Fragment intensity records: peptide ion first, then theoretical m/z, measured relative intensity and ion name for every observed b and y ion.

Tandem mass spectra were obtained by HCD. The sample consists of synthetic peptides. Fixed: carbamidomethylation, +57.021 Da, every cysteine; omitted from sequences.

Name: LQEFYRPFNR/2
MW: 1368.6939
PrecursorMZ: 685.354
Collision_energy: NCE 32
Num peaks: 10
175.119 74 y1
242.150 93 b2
371.193 37 b3
426.727 9 y6^2
500.262 63 y7^2
533.283 100 y4
628.812 24 y9^2
837.425 32 b6
999.516 7 y7
1195.589 50 b9

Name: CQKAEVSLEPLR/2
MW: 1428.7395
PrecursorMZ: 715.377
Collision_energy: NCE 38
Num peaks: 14
175.119 79 y1
289.096 32 b2
385.256 56 y3
488.229 12 b4
514.298 12 y4
523.253 6 b9^2
571.332 5 y10^2
617.271 6 b5
627.382 12 y5
714.414 50 y6
813.483 41 y7
942.525 58 y8
1013.563 100 y9
1141.658 42 y10

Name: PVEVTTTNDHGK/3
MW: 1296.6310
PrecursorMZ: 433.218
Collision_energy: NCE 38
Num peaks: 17
147.113 11 y1
171.100 3 y3^2
197.128 57 b2
204.134 27 y2
285.635 3 y5^2
326.171 100 b3
336.159 7 y6^2
341.193 66 y3
386.683 3 y7^2
425.239 29 b4
456.220 22 y4
526.287 6 b5
570.263 29 y5
671.311 38 y6
772.358 18 y7
873.406 20 y8
972.474 6 y9

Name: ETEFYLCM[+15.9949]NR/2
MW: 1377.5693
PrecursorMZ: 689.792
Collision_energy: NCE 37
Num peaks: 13
175.119 34 y1
231.098 36 b2
289.162 23 y2
360.140 30 b3
436.197 27 y3
436.691 2 y6^2
507.209 4 b4
596.228 100 y4
670.272 1 b5
709.312 99 y5
872.375 67 y6
1019.444 24 y7
1148.486 8 y8

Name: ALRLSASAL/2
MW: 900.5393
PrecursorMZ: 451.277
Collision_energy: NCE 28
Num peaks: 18
132.102 66 y1
185.128 2 b2
203.139 27 y2
271.176 1 b5^2
290.171 3 y3
306.695 1 b6^2
350.211 5 b7^2
361.208 1 y4
385.730 4 b8^2
448.240 1 y5
454.314 2 b4
541.346 7 b5
561.324 1 y6
612.383 19 b6
699.415 61 b7
717.425 4 y7
770.452 100 b8
830.509 1 y8